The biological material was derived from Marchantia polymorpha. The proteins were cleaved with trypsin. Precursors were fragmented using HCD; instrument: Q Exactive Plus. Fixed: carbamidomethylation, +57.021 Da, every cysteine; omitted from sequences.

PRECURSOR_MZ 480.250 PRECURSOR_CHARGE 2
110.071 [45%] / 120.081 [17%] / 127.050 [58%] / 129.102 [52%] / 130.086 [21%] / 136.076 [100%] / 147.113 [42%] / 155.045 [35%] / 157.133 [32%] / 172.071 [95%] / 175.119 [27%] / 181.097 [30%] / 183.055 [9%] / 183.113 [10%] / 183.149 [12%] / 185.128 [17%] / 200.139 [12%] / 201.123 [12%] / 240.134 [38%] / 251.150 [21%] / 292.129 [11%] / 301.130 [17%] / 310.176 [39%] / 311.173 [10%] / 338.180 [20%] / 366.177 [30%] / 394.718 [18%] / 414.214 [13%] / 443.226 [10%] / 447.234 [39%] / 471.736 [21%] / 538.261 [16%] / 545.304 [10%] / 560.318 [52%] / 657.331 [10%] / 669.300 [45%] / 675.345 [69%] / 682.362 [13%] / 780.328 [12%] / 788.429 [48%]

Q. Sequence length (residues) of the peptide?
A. It contains 8 residues.

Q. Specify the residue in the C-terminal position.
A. It is lysine (K).

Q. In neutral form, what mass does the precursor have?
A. 958.485 Da, from (m/z − 1.00728) × 2.

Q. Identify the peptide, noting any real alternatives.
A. GNLDLHYK - very strong, 99%

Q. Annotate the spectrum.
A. 110.071 H immonium, 129.102 y1-18, 130.086 y1-17, 136.076 Y immonium, 147.113 y1, 155.045 b2-17, 172.071 b2, 251.150 internal LH, 301.130 internal HY, 310.176 y2, 338.180 y5^2, 366.177 internal DLH, 394.718 y6^2, 414.214 internal LHY, 443.226 y7-17^2, 447.234 y3, 471.736 precursor-17^2, 560.318 y4, 657.331 y5-18, 675.345 y5, 788.429 y6

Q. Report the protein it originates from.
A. protein disulfide-isomerase (Mp_5g24090, A0AAF6BLQ0), residues 386 to 393 (shared; other genes: 1).

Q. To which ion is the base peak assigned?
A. The ion at m/z 136.076 is Y immonium, corresponding to the immonium ion of tyrosine.